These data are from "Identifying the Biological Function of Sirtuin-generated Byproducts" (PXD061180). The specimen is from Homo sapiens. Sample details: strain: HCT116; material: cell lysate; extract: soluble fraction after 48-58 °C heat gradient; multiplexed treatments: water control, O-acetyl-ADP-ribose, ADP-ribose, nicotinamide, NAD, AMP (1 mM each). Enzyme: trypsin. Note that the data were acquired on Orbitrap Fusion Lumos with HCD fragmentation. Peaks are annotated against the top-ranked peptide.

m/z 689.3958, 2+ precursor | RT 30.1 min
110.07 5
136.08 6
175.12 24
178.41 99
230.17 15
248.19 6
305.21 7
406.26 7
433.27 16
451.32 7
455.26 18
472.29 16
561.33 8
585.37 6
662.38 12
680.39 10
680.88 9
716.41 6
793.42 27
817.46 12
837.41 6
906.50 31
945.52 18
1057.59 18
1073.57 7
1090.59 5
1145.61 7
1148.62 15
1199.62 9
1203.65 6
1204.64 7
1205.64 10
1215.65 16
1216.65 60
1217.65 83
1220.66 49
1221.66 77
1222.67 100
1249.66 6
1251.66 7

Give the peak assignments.
175.12 y1; 472.29 y4; 585.37 y5; 716.41 y6; 817.46 y7; 945.52 y8; 433.27 b1; 561.33 b2; 662.38 b3; 793.42 b4; 906.50 b5; 1090.59 b7; 455.26 y4-NH3; 680.39 prec-H2O(2+); 680.88 prec-NH3(2+); 305.21 whole tag

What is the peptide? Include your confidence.
[TMTpro]-QQTMLPSIR
Reliability: confident, 99%